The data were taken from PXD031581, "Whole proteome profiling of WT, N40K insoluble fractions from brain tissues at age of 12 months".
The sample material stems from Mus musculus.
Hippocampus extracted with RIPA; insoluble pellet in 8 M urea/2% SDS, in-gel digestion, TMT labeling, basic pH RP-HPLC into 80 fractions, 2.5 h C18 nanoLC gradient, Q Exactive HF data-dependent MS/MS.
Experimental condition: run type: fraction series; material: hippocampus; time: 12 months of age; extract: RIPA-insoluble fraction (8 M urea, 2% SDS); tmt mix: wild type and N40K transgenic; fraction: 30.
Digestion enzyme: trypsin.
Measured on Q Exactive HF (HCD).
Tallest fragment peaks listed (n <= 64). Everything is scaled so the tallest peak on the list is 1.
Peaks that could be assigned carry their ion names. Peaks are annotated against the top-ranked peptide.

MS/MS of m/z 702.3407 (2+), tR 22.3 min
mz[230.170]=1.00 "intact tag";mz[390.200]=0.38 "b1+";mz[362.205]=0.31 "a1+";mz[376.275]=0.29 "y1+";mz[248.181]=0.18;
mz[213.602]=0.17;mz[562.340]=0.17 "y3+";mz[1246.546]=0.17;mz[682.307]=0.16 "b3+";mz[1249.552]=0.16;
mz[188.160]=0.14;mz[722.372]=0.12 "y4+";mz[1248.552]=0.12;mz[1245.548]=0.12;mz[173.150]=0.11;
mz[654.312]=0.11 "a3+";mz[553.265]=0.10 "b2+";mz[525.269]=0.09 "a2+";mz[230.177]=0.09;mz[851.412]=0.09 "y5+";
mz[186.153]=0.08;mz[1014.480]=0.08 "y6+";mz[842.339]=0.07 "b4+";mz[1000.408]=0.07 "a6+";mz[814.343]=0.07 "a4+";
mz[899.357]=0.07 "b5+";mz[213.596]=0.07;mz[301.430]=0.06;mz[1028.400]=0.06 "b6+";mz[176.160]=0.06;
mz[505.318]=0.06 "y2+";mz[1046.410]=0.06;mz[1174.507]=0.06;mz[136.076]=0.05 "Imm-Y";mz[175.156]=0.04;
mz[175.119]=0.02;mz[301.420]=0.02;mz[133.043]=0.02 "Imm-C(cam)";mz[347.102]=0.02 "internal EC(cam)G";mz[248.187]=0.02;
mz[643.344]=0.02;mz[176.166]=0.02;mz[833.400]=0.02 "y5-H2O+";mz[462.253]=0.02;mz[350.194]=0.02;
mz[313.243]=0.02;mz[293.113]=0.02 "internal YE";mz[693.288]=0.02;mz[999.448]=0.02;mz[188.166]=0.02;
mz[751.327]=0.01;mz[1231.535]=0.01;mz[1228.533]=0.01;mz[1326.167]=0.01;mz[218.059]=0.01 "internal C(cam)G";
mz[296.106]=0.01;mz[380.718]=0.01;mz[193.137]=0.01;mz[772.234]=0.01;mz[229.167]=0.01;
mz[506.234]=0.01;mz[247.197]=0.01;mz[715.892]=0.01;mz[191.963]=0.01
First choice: (tmt)-C(cam)YEC(cam)GEK(tmt) (secure)
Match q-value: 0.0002; Protein's organism: Mus musculus